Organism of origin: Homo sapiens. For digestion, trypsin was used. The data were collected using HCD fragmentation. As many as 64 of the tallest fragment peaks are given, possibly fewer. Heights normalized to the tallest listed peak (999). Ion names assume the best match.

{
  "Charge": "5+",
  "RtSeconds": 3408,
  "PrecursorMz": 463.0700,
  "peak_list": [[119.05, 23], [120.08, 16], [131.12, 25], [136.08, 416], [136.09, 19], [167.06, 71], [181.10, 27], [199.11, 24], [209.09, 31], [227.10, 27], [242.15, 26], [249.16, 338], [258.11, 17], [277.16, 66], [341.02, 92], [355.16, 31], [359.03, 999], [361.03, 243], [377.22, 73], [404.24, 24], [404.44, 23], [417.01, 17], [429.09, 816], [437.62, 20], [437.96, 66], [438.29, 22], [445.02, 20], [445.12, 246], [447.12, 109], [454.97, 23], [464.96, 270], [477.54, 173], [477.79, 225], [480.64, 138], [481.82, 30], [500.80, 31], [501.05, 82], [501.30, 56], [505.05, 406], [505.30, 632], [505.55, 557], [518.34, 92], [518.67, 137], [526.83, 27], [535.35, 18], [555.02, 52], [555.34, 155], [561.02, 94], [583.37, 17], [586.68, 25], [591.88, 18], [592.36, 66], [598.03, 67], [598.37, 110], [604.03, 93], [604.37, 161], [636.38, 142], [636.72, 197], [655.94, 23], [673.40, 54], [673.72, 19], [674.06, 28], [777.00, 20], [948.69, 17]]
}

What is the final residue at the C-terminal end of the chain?
Residue: arginine (R).

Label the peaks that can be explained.
535.35: y8++; 591.88: y9++ +I; 655.94: y10++ +K; 437.62: y10+++; 480.64: y11+++ +E; 777.00: y12++ +I; 518.34: y12+++; 561.02: y13+++ +Q; 604.03: y14+++ +E; 636.38: y15+++ +P; 277.16: b2 +YL; 526.83: y8-NH3++; 583.37: y9-NH3++; 249.16: a2; 377.22: a3; 136.08: imm(Y); 518.67: y12+++ iso1; 604.37: y14+++ iso1; 636.72: y15+++ iso1

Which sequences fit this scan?
YLQPEQIEKIWLRLRGLR
Confidence: 90%